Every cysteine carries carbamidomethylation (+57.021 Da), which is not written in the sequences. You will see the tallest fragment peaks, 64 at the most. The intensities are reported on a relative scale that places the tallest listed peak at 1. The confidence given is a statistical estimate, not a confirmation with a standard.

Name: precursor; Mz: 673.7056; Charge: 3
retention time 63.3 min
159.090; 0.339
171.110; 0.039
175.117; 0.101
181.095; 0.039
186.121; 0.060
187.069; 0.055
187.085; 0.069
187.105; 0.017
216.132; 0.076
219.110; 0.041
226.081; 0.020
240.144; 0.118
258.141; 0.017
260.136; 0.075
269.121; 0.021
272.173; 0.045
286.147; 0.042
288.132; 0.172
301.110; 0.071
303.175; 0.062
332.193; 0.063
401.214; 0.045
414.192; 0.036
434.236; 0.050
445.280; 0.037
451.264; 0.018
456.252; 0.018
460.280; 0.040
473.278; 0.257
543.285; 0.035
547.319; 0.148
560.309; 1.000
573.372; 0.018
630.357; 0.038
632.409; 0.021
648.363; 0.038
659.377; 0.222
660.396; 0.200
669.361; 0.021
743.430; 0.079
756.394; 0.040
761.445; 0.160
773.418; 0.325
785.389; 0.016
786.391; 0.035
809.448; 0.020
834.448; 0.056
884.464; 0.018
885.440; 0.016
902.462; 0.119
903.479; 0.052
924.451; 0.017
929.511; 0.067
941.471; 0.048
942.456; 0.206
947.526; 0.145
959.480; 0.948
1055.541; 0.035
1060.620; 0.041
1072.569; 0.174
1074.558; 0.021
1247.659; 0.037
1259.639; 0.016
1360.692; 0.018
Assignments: 159.090 [imm W] | 171.110 [internal IG] | 175.117 [y1+] | 187.069 [internal GE] | 187.105 [internal VS] | 216.132 [b2+] | 219.110 [internal FA] | 258.141 [internal SGL] | 260.136 [internal TW-CO] | 286.147 [y2-NH3+] | 288.132 [internal TW] | 301.110 [internal GEN] | 303.175 [y2+] | 332.193 [internal FAL] | 401.214 [internal ITW] | 414.192 [internal IGEN] | 434.236 [b4+] | 445.280 [internal FALI] | 456.252 [y4-NH3+] | 473.278 [y4+] | 543.285 [y5-NH3+] | 547.319 [b5+] | 560.309 [y5+] | 632.409 [a6+] | 659.377 [y6+] | 660.396 [b6+] | 756.394 [y7-NH3+] | 761.445 [b7+] | 773.418 [y7+] | 885.440 [y8-NH3+] | 902.462 [y8+] | 929.511 [b8-H2O+] | 941.471 [y9-H2O+] | 942.456 [y9-NH3+] | 947.526 [b8+] | 959.480 [y9+] | 1055.541 [y10-NH3+] | 1072.569 [y10+]
Proposed sequence: SKFALITWIGENVSGLQR
Certainty: confident, 99%
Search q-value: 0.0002
From protein: Coactosin-like protein (COTL1, Q14019)
Species: Homo sapiens
Precursor neutral mass: 2018.095 Da

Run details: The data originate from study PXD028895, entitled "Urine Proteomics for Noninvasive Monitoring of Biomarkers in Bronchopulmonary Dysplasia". The sample derives from Homo sapiens. Sample details: material: urine; time: within 72 hours of birth; extract: MStern Blotting tryptic digest. Cleaved with trypsin. MS2 spectra: HCD, acquired on Q Exactive.